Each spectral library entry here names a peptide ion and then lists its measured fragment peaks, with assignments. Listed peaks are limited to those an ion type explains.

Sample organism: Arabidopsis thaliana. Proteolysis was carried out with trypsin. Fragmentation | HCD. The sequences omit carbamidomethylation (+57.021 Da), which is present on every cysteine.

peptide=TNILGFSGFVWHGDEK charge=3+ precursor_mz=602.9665
mz 199.071 abund 9 = b2-NH3
mz 216.098 abund 100 = b2
mz 258.145 abund 13 = y2-H2O
mz 276.154 abund 14 = y2
mz 292.129 abund 9 = int. GFS
mz 329.183 abund 17 = b3
mz 439.155 abund 7 = int. HGDE
mz 448.206 abund 20 = y4
mz 585.264 abund 38 = y5
mz 771.343 abund 37 = y6
mz 870.416 abund 16 = y7
mz 1074.503 abund 23 = y9
mz 1161.527 abund 35 = y10
Reliability: confident

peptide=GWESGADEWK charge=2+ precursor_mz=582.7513
mz 129.102 abund 100 = y1-H2O
mz 130.086 abund 6 = y1-NH3
mz 147.112 abund 14 = y1
mz 159.091 abund 12 = immonium W
mz 216.113 abund 47 = a2
mz 244.107 abund 38 = b2
mz 316.165 abund 5 = y2-NH3
mz 333.192 abund 28 = y2
mz 444.224 abund 8 = y3-H2O
mz 462.233 abund 7 = y3
mz 577.262 abund 7 = y4
mz 705.319 abund 13 = y6
mz 792.351 abund 26 = y7
mz 903.384 abund 9 = y8-H2O
mz 921.392 abund 18 = y8
Reliability: confident